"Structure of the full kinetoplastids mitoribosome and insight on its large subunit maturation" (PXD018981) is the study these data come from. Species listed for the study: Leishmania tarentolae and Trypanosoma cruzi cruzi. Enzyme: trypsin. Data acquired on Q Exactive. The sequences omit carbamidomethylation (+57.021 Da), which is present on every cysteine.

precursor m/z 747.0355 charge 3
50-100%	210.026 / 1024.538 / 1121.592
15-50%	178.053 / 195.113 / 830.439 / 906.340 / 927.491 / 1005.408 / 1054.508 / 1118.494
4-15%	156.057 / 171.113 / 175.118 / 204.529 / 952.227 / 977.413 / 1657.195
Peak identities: 175.118: y1 +R, 830.439: y8, 927.491: y9 +P, 1024.538: y10 +P, 1121.592: y11 +P, 906.340: b8, 1005.408: b9 +V, 1118.494: b10 +L, 977.413: a9, 171.113: int. AV, 195.113: int. PP
Peptide call: GSNHM[Oxidation]EYAVLPPPPGLEATSR
P(correct): 0.90
Modified residues: oxidation on M5; Elemental formula: C97H151N27O32S; Matched intensity: 74%; Bond coverage: 7 of 20; Source protein: Uncharacterized protein (LtaPh_2209500, A0A640KGX4); Location: 1023-1043; Protein's organism: Leishmania tarentolae; Measured neutral mass: 2238.085 Da; Stretches of unproven order: G1-A8, P14-S20